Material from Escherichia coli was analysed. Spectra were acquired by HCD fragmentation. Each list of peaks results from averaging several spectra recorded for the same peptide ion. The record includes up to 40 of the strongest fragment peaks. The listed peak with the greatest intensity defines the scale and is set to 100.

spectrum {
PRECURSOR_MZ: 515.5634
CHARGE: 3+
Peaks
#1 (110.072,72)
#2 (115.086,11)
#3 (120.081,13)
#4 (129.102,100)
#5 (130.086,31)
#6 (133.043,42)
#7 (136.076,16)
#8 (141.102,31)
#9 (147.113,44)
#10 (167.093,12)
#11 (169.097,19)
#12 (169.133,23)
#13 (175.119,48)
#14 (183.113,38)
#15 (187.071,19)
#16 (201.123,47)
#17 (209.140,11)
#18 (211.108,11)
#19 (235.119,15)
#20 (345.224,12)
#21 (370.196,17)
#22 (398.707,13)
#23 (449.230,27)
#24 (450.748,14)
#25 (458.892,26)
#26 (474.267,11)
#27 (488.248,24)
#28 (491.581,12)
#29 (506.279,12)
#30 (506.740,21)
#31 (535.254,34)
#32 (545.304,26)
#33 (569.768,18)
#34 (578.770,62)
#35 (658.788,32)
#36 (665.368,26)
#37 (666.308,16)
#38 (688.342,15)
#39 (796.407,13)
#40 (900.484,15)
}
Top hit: EVC(+57.02)SGDTGH(+57.02)AEAVR
Certainty: 0.99
Lower-ranked matches: nothing close
Molecular formula: C60H97N21O25S
Calculated monoisotopic mass: 1543.6685 Da
Share of listed intensity explained: 48%
Source protein: Peptide methionine sulfoxide reductase MsrA (msrA, P0A744)
Stretches of unproven order: E1-V2, A12-V13
Labelled peaks:
110.072  imm(H)
133.043  imm(C(cam))
175.119  y1
201.123  a2
211.108  b2-H2O
345.224  y3
370.196  y6++
398.707  y7++
449.230  y8++
474.267  y4
506.740  y9++
535.254  y10++
545.304  y5
569.768  y11-H2O++
578.770  y11++
658.788  y12++
796.407  y7